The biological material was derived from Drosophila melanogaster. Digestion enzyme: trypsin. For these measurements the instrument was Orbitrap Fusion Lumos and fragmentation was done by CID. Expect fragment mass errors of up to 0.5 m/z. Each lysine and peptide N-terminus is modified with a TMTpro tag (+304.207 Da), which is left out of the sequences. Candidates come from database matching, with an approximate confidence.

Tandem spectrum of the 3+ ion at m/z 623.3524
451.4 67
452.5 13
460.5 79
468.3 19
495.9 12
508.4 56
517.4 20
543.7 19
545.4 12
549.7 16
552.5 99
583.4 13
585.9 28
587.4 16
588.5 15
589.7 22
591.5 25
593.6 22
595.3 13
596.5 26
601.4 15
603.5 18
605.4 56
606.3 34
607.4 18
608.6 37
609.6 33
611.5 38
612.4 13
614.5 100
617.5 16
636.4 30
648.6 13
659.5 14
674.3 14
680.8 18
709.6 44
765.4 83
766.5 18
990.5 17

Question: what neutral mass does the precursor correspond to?
Using (m/z − 1.00728) × 3, the mass is 1867.035 Da.

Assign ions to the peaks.
y1 (451.4); y1 13C (452.5); b6++ (495.9); y2 (508.4); y7++ or b7++ (552.5); y3 (636.4); y9++ (674.3); b9++ (680.8); b10++ (709.6); y4 or b4 (765.4); b6 (990.5)

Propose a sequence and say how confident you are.
#1 TDMLPQIEQGK (prob. 99%)

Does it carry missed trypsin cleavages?
No.

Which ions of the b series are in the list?
b6, b9 and b10.